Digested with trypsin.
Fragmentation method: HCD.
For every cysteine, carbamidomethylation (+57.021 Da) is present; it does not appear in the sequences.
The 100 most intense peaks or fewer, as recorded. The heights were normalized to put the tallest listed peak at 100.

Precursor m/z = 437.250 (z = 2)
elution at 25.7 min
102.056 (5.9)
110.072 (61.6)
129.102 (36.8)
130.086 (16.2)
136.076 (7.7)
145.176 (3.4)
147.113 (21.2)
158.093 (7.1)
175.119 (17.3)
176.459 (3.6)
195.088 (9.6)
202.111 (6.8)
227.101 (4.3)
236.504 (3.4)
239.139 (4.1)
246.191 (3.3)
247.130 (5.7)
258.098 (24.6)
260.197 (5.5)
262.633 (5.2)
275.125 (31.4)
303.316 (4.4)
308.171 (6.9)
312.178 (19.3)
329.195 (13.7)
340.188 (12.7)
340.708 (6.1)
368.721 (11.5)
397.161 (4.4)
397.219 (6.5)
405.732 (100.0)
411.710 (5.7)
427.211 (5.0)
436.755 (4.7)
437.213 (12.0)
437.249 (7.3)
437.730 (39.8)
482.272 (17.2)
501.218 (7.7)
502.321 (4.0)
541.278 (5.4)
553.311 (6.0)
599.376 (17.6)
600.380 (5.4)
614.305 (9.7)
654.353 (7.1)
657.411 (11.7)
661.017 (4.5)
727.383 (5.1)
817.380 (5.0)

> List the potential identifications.
HHPELLK [near certain, 99%]

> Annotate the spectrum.
imm(E) 102.056; imm(H) 110.072; y1-H2O 129.102; y1-NH3 130.086; y1 147.113; a2 247.130; y2 260.197; b2 275.125; int PEL 340.188; y6²⁺ 368.721; p²⁺ 437.249; b4 501.218; y4 502.321; y5 599.376; y5+i 600.380; b5 614.305; b6 727.383

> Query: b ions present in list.
b2, b4, b5 and b6.